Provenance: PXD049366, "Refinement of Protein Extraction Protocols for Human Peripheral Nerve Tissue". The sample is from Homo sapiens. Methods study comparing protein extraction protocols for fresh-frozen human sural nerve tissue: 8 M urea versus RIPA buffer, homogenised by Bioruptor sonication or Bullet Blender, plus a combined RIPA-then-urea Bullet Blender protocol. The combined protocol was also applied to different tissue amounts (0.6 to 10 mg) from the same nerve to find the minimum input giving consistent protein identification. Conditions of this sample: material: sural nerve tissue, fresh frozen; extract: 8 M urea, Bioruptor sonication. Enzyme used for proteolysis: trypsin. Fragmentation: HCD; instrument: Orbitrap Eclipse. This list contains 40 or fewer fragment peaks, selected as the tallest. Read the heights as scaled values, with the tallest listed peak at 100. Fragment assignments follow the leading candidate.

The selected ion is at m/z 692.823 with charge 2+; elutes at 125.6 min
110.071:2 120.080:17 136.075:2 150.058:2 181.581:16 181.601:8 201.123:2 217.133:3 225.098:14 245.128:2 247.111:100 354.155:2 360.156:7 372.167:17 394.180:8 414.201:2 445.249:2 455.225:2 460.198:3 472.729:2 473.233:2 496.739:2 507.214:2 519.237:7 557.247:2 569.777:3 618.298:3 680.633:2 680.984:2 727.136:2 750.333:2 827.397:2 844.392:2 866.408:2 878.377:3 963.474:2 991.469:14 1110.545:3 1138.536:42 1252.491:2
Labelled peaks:
  110.071 immonium H
  120.080 immonium F
  150.058 y1
  217.133 int FP-CO
  225.098 b2
  245.128 int FP
  247.111 y2
  354.155 b3-H2O
  360.156 int PFD
  372.167 b3
  394.180 y3
  519.237 b4
  569.777 b9^2+
  618.298 b10^2+
  866.408 y7
  878.377 b7
  963.474 a8
  991.469 b8
  1110.545 a9
  1138.536 b9
Rank 1: SHFFPFDLFPM (confidence 0.99)
Modified residues: none; Theoretical neutral mass: 1383.6322 Da; Bonds covered: 7 of 10; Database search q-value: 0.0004; Protein: Asporin (ASPN, Q9BXN1); Residues: 64-74; Organism: Homo sapiens; Neutral mass: 1383.631 Da; Residues the ladder does not order: S1-H2, P5-D7